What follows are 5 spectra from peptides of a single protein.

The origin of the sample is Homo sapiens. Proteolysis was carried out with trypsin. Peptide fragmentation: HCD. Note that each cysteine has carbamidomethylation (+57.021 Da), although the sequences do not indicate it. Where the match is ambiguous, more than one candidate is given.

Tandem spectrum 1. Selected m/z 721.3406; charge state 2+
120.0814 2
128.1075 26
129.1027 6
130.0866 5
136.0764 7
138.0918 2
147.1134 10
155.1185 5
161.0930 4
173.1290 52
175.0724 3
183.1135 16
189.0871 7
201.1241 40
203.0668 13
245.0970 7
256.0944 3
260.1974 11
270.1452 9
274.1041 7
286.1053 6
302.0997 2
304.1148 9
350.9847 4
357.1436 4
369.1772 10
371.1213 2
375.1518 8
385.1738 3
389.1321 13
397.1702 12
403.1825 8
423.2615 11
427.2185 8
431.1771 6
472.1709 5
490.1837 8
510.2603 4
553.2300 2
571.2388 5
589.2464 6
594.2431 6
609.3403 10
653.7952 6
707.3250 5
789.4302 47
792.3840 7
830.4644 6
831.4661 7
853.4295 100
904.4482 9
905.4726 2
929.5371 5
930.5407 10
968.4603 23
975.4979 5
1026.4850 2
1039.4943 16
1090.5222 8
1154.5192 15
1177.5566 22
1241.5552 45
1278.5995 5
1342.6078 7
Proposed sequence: VTSDADPM[Oxidation]WYLK
Estimated probability: 99%
Annotated peaks: 129.1027 (y1-H2O) | 130.0866 (y1-NH3) | 136.0764 (Y immonium) | 147.1134 (y1) | 161.0930 (internal TS-CO) | 173.1290 (a2) | 175.0724 (internal SD-CO) | 183.1135 (b2-H2O) | 189.0871 (internal TS) | 201.1241 (b2) | 203.0668 (internal SD) | 245.0970 (internal PM[Oxidation]) | 256.0944 (internal SDA-H2O) | 260.1974 (y2) | 270.1452 (b3-H2O) | 274.1041 (internal SDA) | 286.1053 (internal TSD-H2O) | 302.0997 (internal DAD) | 304.1148 (internal TSD) | 375.1518 (internal TSDA) | 385.1738 (b4-H2O) | 389.1321 (internal SDAD) | 403.1825 (b4) | 423.2615 (y3) | 427.2185 (y6++) | 431.1771 (internal PM[Oxidation]W) | 571.2388 (b6-H2O) | 589.2464 (b6) | 594.2431 (internal PM[Oxidation]WY) | 609.3403 (y4) | 707.3250 (internal PM[Oxidation]WYL) | 789.4302 (y6-CH4SO) | 853.4295 (y6) | 968.4603 (y7) | 975.4979 (y8-CH4SO) | 1039.4943 (y8) | 1090.5222 (y9-CH4SO) | 1154.5192 (y9) | 1177.5566 (y10-CH4SO) | 1241.5552 (y10) | 1278.5995 (y11-CH4SO) | 1342.6078 (y11)

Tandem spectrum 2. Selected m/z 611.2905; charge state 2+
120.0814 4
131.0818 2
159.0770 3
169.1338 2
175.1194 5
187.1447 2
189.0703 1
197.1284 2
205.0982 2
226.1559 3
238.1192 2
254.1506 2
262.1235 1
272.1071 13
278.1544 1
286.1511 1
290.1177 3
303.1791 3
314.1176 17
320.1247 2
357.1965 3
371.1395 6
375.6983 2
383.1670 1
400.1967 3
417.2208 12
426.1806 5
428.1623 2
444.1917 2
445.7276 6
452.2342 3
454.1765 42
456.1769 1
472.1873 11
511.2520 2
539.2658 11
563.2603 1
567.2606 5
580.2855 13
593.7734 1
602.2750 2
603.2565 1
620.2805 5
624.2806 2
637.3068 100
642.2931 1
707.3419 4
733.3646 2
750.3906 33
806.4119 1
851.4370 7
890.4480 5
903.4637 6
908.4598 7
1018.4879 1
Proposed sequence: [Gln->pyro-Glu]-QAMGTIGYNQR
Estimated probability: 99%
Annotated peaks: 131.0818 (internal GT-CO) | 159.0770 (internal GT) | 175.1194 (y1) | 189.0703 (internal MG) | 272.1071 (internal MGT-H2O) | 286.1511 (y2-NH3) | 290.1177 (internal MGT) | 303.1791 (y2) | 314.1176 (b3) | 371.1395 (b4) | 375.6983 (y6++) | 400.1967 (y3-NH3) | 417.2208 (y3) | 444.1917 (a5) | 445.7276 (y8-H2O++) | 454.1765 (b5-H2O) | 472.1873 (b5) | 511.2520 (y9-H2O++) | 563.2603 (y4-NH3) | 567.2606 (b6-H2O) | 580.2855 (y4) | 620.2805 (y5-NH3) | 624.2806 (b7-H2O) | 637.3068 (y5) | 642.2931 (b7) | 733.3646 (y6-NH3) | 750.3906 (y6) | 851.4370 (y7) | 890.4480 (y8-H2O) | 908.4598 (y8)

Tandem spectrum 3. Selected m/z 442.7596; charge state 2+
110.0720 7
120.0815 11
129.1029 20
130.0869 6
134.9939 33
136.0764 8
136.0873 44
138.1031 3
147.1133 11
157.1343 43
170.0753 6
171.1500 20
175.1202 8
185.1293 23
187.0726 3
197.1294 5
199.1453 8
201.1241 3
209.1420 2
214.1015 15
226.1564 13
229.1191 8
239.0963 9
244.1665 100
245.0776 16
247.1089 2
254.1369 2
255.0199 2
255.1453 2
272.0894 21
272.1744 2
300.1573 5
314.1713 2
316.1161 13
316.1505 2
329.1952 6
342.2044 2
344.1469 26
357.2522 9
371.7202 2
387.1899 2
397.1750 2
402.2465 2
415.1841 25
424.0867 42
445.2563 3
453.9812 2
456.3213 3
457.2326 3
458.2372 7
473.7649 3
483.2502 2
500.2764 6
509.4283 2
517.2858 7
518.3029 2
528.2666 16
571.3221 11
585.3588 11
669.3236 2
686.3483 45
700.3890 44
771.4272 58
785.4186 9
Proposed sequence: IADQ[Deamidated]VIPK
Estimated probability: 99%
Annotated peaks: 129.1029 (y1-H2O) | 130.0869 (y1-NH3) | 147.1133 (y1) | 157.1343 (a2) | 185.1293 (b2) | 226.1564 (y2-H2O) | 244.1665 (y2) | 300.1573 (b3) | 316.1161 (internal ADQ[Deamidated]) | 342.2044 (internal Q[Deamidated]VI) | 344.1469 (internal DQ[Deamidated]V) | 357.2522 (y3) | 415.1841 (internal ADQ[Deamidated]V) | 456.3213 (y4) | 457.2326 (internal DQ[Deamidated]VI) | 500.2764 (a5) | 528.2666 (b5) | 585.3588 (y5) | 700.3890 (y6) | 771.4272 (y7)

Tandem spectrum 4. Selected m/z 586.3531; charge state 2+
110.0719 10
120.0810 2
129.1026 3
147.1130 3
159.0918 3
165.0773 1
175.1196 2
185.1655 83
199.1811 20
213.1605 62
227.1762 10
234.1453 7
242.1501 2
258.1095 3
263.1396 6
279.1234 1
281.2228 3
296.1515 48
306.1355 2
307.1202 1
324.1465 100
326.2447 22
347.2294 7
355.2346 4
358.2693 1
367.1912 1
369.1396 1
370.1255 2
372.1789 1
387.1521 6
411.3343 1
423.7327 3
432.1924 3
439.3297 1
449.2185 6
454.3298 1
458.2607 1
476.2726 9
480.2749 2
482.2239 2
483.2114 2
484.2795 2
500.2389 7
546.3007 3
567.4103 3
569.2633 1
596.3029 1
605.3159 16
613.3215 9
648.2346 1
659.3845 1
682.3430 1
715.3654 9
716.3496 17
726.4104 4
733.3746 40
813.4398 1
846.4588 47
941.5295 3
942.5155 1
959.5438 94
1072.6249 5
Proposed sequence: VILIQEQ[Deamidated]LSK
Estimated probability: 99%
Annotated peaks: 129.1026 (y1-H2O) | 147.1130 (y1) | 185.1655 (a2) | 199.1811 (internal IL-CO) | 213.1605 (b2) | 227.1762 (internal IL) | 234.1453 (y2) | 242.1501 (internal IQ) | 258.1095 (internal QE) | 326.2447 (b3) | 347.2294 (y3) | 355.2346 (internal LIQ) | 367.1912 (y6++) | 369.1396 (internal QEQ[Deamidated]-H2O) | 372.1789 (internal EQ[Deamidated]L) | 387.1521 (internal QEQ[Deamidated]) | 411.3343 (a4) | 423.7327 (y7++) | 439.3297 (b4) | 458.2607 (y4-H2O) | 476.2726 (y4) | 480.2749 (y8++) | 484.2795 (internal LIQE) | 500.2389 (internal IQEQ[Deamidated]) | 605.3159 (y5) | 715.3654 (y6-H2O) | 716.3496 (y6-NH3) | 733.3746 (y6) | 846.4588 (y7) | 941.5295 (y8-H2O) | 942.5155 (y8-NH3) | 959.5438 (y8) | 1072.6249 (y9)

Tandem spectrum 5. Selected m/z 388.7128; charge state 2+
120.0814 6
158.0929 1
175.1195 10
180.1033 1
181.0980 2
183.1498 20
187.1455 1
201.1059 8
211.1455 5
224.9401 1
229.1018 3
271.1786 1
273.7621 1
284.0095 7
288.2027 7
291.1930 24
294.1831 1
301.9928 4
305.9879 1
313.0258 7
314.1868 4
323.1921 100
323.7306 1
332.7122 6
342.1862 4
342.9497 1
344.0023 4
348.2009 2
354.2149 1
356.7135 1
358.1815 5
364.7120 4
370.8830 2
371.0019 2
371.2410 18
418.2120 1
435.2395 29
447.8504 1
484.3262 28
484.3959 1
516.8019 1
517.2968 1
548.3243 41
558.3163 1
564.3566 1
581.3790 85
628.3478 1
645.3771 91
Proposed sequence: MPIM[Oxidation]LR
Estimated probability: 99%
Annotated peaks: 158.0929 (y1-NH3) | 175.1195 (y1) | 183.1498 (internal PI-CO) | 201.1059 (a2) | 211.1455 (internal PI) | 229.1018 (b2) | 271.1786 (y2-NH3) | 288.2027 (y2) | 291.1930 (y5-CH4SO++) | 314.1868 (a3) | 323.1921 (y5++) | 342.1862 (b3) | 356.7135 (parent-CH4SO++) | 358.1815 (internal PIM[Oxidation]) | 371.2410 (y3-CH4SO) | 418.2120 (y3-NH3) | 435.2395 (y3) | 484.3262 (y4-CH4SO) | 548.3243 (y4) | 581.3790 (y5-CH4SO) | 628.3478 (y5-NH3) | 645.3771 (y5)

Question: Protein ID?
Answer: DNA-directed RNA polymerase III subunit RPC2 (POLR3B, Q9NW08).

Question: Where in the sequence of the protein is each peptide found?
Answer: VTSDADPMWYLK (65-76), MPIMLR (136-141), VILIQEQLSK (177-186), IADQVIPK (387-394), QAMGTIGYNQR (692-702).

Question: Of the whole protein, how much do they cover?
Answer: Covered: 47 of 1133 residues = 4%.